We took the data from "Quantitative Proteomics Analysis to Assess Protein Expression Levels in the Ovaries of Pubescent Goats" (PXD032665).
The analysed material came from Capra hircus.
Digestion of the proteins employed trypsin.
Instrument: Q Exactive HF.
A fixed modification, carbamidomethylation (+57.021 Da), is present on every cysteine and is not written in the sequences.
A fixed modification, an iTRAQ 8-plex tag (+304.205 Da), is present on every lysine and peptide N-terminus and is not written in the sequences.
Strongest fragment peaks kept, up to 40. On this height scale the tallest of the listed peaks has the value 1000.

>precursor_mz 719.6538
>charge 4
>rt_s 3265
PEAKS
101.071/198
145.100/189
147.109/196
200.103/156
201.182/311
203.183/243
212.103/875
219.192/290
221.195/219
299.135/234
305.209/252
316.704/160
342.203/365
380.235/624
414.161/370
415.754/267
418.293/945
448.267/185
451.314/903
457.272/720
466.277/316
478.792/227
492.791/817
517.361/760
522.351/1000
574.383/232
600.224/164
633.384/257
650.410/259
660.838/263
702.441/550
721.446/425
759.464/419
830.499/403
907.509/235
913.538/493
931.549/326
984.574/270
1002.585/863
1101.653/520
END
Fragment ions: 101.071 = imm(Q); 200.103 = int. AQ; 212.103 = int. PN; 299.135 = int. PNS; 305.209 = intact tag; 342.203 = int. LLD; 414.161 = int. PNSD; 418.293 = b1; 451.314 = y1; 517.361 = b2; 522.351 = y2; 574.383 = b3; 600.224 = int. PNSDGE; 633.384 = y3-NH3; 650.410 = y3; 660.838 = y10²⁺; 702.441 = b4; 721.446 = y4; 759.464 = b5; 830.499 = b6; 907.509 = y6; 913.538 = b7-H2O; 931.549 = b7; 984.574 = b8-H2O; 1002.585 = b8; 1101.653 = b9
Putative peptide: LVGQGATAVLLDLPNSDGEAQAK, probability 99%
Mods: only the fixed ones
Theoretical neutral mass: 2874.5912 Da
Precursor error: -1.8 ppm
Share of listed intensity explained: 71%
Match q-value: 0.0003
Protein: 3-hydroxyacyl-CoA dehydrogenase type-2 (HSD17B10, A0A452F0G2)
Position in protein: 30-52
Taxon: Capra hircus
Observed mass: 2874.586 Da
Residues the ladder does not order: L10-L13, P14-D17, G18-E19